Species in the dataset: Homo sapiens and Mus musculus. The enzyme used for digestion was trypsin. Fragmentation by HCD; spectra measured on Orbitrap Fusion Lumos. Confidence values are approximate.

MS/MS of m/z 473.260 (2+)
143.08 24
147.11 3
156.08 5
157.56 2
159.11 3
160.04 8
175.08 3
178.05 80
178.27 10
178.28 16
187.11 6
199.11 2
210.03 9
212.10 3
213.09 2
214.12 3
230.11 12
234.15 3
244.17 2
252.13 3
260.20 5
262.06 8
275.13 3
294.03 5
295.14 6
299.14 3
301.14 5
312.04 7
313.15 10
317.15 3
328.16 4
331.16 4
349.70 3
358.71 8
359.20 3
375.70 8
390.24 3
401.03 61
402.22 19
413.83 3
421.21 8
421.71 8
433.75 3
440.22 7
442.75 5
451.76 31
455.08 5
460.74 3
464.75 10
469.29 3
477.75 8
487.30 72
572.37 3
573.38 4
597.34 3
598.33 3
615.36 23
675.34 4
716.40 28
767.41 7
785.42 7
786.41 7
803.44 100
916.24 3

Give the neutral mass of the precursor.
944.505 Da. Working: subtract the proton mass 1.00728 from the m/z, then multiply by 2.

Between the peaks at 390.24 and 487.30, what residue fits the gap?
The match is proline (P): gap 97.06, residue mass 97.05.

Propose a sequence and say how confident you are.
(+43.01)-VSTQPRSK - strong

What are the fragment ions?
- y1, 147.11
- y2, 234.15
- y3, 390.24
- y4, 487.30
- y5, 615.36
- y6, 716.40
- y6++, 358.71
- y7, 803.44
- y7++, 402.22
- b1, 143.08
- b2, 230.11
- b3, 331.16
- y4-H2O, 469.29
- y5-H2O, 597.34
- y5-NH3, 598.33
- y6-H2O++, 349.70
- y7-H2O, 785.42
- y7-NH3, 786.41
- b2-H2O, 212.10
- b3-H2O, 313.15
- prec-NH3++, 464.75
- int. STQ-H2O, 299.14
- int. STQ, 317.15

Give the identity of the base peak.
The peak at m/z 803.44 is assigned to y7, which represents the last 7 residues (STQPRSK), charge 1+.

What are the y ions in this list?
y1, y2, y3, y4, y5, y6 and y7.

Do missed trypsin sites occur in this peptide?
Count: 1. Location: after R6.